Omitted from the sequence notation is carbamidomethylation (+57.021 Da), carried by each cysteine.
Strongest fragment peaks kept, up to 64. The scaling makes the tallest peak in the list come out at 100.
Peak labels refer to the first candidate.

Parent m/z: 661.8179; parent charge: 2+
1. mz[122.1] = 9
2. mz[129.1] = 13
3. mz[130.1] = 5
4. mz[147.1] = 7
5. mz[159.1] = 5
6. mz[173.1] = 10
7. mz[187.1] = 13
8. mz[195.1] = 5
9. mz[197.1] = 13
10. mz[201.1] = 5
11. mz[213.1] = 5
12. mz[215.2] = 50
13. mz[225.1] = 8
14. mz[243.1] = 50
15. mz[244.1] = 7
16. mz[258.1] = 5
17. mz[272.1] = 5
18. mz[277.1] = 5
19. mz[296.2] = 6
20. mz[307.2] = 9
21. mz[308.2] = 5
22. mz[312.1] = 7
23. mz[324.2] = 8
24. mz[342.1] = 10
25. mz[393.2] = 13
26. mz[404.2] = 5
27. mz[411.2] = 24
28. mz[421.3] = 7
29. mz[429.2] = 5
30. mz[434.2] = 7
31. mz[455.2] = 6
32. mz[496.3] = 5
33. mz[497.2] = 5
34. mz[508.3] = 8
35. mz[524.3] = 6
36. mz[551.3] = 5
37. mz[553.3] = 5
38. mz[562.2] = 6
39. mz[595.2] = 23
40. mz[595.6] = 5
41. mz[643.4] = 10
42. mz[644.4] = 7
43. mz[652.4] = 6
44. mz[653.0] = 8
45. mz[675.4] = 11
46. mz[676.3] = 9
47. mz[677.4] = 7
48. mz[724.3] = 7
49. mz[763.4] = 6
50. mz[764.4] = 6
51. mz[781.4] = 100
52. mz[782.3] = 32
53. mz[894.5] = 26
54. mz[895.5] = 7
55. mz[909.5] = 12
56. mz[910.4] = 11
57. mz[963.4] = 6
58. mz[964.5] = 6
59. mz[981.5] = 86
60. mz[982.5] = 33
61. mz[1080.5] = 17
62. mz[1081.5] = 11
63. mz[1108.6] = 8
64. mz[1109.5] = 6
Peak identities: 147.1 = y1 | 307.2 = y2 | 421.3 = y3 | 508.3 = y4 | 595.2 = y5 | 724.3 = y6 | 781.4 = y7 | 894.5 = y8 | 981.5 = y9 | 1080.5 = y10 | 243.1 = b2 | 342.1 = b3 | 429.2 = b4 | 129.1 = y1-H2O | 404.2 = y3-NH3 | 763.4 = y7-H2O | 963.4 = y9-H2O | 964.5 = y9-NH3 | 225.1 = b2-H2O | 324.2 = b3-H2O | 411.2 = b4-H2O | 524.3 = b5-H2O | 215.2 = a2 | 653.0 = precursor-H2O++ | 782.3 = y7 isotope | 895.5 = y8 isotope | 982.5 = y9 isotope | 1081.5 = y10 isotope
Match: ELVSIGESSNCK, probability 99%
Mods: only the fixed ones | Monoisotopic mass: 1321.6184 Da | Precursor error: +2.2 ppm | Matched intensity: 69% | Bond coverage: 10 of 11 | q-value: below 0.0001 | Precursor neutral mass: 1321.621 Da | Residues the ladder does not order: E1-L2

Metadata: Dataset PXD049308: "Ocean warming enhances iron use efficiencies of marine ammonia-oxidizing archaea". In terms of species, the sample is from Nitrosopumilus maritimus SCM1. Recorded for this sample: strain: SCM1; material: whole cells; medium: trace metal clean medium with 1 mM ammonia. The protease used was trypsin. Source instrument: Orbitrap Fusion. Fragment masses are of low resolution, good to about 0.5 m/z.